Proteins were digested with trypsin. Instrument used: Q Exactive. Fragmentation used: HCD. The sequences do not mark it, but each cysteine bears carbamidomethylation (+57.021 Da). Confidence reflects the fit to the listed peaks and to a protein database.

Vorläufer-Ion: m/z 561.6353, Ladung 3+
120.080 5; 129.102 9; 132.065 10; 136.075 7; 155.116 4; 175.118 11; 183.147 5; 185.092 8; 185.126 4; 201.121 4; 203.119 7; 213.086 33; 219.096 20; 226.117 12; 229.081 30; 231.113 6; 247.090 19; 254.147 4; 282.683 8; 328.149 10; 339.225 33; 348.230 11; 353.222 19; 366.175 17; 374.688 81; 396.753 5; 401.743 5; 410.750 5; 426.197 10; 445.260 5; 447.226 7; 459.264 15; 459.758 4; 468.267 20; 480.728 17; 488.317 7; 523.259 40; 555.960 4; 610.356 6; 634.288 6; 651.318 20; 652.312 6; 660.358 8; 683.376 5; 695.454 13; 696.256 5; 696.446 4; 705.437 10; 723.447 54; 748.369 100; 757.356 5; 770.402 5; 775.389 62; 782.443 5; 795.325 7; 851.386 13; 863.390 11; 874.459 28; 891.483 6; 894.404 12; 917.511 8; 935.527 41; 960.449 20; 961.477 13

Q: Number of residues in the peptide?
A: Peptide length = 14 residues.

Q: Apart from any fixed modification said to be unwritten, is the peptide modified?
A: Negative.

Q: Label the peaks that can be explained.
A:
y1 +R: 175.118
y4 +FNS: 523.259
y5 +Q: 651.318
y6 +P: 748.369
y6^2: 374.688
y7 +D: 863.390
y8 +P: 960.449
y8^2: 480.728
b6: 723.447
b7^2 +P: 410.750
b8 +D: 935.527
b8^2: 468.267
y5-NH3: 634.288
y6-NH3^2: 366.175
b6-H2O: 705.437
b6-H2O^2: 353.222
b8-H2O: 917.511
b8-H2O^2: 459.264
b8-NH3^2: 459.758
a6: 695.454
parent-NH3^3: 555.960
int PD-CO: 185.092
int PD: 213.086
int PQ: 226.117
imm. F: 120.080

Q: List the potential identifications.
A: EKRPVLPDPQFNSR
How sure: firm, 99%

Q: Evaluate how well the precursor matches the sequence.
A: Theoretical m/z 561.6373; mass error -3.5 ppm.